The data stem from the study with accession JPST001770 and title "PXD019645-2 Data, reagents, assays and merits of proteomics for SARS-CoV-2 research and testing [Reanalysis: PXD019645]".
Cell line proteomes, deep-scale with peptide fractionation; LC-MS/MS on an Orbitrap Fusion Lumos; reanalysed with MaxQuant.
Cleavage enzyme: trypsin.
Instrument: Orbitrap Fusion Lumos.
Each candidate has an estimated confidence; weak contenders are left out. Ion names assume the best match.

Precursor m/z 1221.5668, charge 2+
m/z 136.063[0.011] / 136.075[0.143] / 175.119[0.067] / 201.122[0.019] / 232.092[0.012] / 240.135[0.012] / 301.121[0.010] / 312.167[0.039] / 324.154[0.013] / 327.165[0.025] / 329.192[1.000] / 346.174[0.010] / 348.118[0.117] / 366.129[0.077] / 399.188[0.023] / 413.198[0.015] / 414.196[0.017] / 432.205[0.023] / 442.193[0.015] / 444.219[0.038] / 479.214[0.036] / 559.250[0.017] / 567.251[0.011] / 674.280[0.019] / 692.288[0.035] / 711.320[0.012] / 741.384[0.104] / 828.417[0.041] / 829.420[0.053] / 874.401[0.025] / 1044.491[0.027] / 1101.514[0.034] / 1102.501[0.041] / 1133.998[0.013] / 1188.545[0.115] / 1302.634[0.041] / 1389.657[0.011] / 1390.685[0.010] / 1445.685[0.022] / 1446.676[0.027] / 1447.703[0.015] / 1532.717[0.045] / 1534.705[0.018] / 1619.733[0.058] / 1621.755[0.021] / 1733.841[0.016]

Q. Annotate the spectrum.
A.
175.119	y1 +R
329.192	y3 +PG
444.219	y4 +D
741.384	y7 +PSL
828.417	y8 +S
1044.491	y10 +SE
1101.514	y11 +G
1188.545	y12 +S
1445.685	y15 +GSL
1532.717	y16 +S
1619.733	y17 +S
366.129	b3 +DSY
479.214	b4 +L
312.167	y3-NH3
348.118	b3-H2O
692.288	b7-H2O
201.122	internal-LS
232.092	internal-SGS
136.075	Y immonium

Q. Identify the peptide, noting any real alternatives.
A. DSYLSGSLSSGSLSGSESPSLDPGR (prob. 99%)

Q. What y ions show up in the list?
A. y1, y3, y4, y7, y8, y10, y11, y12, y15, y16 and y17.